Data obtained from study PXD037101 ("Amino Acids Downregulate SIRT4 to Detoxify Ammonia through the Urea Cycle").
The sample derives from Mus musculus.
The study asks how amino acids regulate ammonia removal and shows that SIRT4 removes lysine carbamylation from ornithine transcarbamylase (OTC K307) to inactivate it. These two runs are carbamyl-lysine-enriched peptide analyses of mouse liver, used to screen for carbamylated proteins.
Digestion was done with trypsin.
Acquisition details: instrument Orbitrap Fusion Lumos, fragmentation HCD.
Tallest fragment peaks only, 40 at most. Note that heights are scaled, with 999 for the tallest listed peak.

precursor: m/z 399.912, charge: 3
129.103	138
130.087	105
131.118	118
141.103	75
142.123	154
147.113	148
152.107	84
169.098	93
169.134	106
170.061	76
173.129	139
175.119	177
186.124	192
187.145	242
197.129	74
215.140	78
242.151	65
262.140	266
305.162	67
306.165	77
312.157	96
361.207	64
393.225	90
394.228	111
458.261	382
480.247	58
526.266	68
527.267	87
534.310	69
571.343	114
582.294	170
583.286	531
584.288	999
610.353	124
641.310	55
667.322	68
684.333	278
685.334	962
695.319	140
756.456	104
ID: LQTVK[Carbamidomethyl]LPVDK [90%]
Theoretical neutral mass: 1196.7129 Da | Share of listed intensity explained: 24% | From protein: Regucalcin (Rgn, Q64374) | Species: Mus musculus
Interpreted peaks: 147.113: y1; 262.140: y2; 361.207: y3; 458.261: y4; 571.343: y5; 756.456: y6; 242.151: b2; 129.103: y1-H2O; 130.087: y1-NH3; 534.310: y9-NH3++; 610.353: b5-NH3; 312.157: internal PVD